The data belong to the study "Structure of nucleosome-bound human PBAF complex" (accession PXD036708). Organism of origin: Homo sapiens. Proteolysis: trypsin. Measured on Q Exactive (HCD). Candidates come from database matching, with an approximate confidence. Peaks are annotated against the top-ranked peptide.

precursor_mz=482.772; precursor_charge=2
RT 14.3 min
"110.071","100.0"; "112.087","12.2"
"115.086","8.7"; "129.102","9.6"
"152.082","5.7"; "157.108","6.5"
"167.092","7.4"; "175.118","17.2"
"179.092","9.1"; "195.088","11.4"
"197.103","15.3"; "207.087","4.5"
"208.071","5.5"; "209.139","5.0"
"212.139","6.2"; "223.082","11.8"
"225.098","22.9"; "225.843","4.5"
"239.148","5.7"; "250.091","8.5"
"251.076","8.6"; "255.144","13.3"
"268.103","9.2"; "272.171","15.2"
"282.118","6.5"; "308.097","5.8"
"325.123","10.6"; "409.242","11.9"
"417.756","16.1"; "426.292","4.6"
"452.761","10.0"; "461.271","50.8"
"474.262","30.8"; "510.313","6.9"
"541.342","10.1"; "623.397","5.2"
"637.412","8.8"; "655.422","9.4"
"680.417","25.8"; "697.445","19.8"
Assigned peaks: 110.071 [Imm-H] | 112.087 [Imm-R-NH3] | 157.108 [y1-H2O] | 167.092 [internal-HG-CO] | 175.118 [y1] | 195.088 [internal-HG] | 250.091 [b2-H2O] | 255.144 [y2-NH3] | 268.103 [b2] | 272.171 [y2] | 325.123 [b3] | 409.242 [y7-NH3²⁺] | 417.756 [y7²⁺] | 474.262 [parent-NH3²⁺] | 510.313 [y4-NH3] | 623.397 [y5-NH3] | 680.417 [y6-NH3] | 697.445 [y6]
Likeliest peptide: [Carbamyl]-SHGLVRPR
ID confidence: 90%
Also possible: none in contention
Modified residues: carbamylation on the N-terminus
Elemental formula: C40H69N17O11
Monoisotopic mass: 963.5362 Da
Bond coverage: 5 of 7
Protein: Protein polybromo-1 (PBRM1, Q86U86)
Position in protein: 1168-1175
Residues the ladder does not order: L4-R6